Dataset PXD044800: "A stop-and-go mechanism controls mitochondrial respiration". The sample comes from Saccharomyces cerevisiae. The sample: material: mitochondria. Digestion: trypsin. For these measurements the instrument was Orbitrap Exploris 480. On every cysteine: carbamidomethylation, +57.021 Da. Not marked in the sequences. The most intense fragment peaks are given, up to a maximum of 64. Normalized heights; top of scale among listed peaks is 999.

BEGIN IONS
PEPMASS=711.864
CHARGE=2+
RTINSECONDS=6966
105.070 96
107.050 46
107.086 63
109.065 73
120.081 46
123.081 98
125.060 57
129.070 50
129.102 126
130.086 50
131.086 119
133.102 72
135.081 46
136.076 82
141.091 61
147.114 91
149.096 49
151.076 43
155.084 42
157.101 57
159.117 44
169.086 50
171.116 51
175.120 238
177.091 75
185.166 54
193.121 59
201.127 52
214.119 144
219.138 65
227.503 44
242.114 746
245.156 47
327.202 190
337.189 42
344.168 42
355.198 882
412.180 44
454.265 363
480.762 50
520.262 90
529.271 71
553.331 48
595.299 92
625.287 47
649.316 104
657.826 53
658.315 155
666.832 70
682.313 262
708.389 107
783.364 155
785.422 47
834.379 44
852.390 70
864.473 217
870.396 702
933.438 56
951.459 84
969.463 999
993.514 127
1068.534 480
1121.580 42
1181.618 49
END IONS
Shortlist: {"[+27.9949]-NVLVVSTGTFSDR": "85%"}
Modified residues: formylation on the N-terminus; Molecular formula: C61H99N17O22; Theoretical neutral mass: 1421.7151 Da; Intensity explained: 62%; Bonds covered: 7 of 12; From protein: Alanine--glyoxylate aminotransferase 1 (AGX1, P43567); Protein positions: 88-100; Protein's organism: Saccharomyces cerevisiae; Residues whose order the peaks leave open: N1-V2, G8-D12
Identified fragments: 175.12 [y1]; 682.31 [y6]; 783.36 [y7]; 870.40 [y8]; 969.46 [y9]; 1068.53 [y10]; 1181.62 [y11]; 242.11 [b2]; 355.20 [b3]; 454.27 [b4]; 553.33 [b5]; 852.39 [y8-H2O]; 951.46 [y9-H2O]; 337.19 [b3-H2O]; 214.12 [a2]; 327.20 [a3]; 120.08 [immonium F]